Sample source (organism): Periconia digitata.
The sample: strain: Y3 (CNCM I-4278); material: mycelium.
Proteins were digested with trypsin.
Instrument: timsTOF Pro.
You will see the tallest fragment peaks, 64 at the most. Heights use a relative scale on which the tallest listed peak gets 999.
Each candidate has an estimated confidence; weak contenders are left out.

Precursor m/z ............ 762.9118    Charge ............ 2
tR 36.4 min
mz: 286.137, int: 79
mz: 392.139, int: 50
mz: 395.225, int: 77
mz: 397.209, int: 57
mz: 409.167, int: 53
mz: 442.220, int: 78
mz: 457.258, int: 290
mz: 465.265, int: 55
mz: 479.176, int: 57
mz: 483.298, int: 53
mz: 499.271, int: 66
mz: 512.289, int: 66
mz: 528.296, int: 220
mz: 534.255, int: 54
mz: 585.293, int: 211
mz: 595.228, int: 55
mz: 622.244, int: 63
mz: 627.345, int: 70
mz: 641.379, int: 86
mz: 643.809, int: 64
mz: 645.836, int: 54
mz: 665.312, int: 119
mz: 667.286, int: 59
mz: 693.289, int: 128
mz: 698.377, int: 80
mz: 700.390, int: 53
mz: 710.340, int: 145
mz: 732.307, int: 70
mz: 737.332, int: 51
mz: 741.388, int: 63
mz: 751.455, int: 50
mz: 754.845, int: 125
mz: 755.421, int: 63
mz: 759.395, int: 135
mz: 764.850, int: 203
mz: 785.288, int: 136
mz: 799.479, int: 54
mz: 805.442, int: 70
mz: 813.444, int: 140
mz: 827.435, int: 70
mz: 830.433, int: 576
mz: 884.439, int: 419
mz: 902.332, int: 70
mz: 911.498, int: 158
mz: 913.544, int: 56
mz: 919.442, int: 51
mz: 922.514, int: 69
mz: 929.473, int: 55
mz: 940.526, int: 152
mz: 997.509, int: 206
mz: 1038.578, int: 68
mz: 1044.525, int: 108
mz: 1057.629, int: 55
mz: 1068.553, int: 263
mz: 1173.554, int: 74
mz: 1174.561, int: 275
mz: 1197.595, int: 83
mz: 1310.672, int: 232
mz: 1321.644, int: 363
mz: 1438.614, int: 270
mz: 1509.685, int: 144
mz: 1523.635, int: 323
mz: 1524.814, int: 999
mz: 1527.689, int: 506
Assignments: y(5) at 585.29, y(6) at 698.38, y(8) at 884.44, y(9) at 997.51, y(9)^2 at 499.27, y(10) at 1068.55, y(11) at 1197.60, y(12) at 1310.67, b(4) at 457.26, b(5) at 528.30, b(6) at 641.38, b(8) at 827.44, b(9) at 940.53, b(9)-18 at 922.51, precursor at 1524.81
Candidate: TLLEAIDAIEPPSR (prob. 99%)
Elemental formula: C67H113N17O23; Theoretical neutral mass: 1523.8195 Da; Precursor mass error: -6.9 ppm; Matched intensity: 37%; Bonds covered: 7 of 13; Protein match: Elongation factor 1-alpha (PDIGIT_LOCUS6893, A0A9W4XJF6); Protein positions: 224-237; Protein's organism: Periconia digitata; Observed mass: 1523.809 Da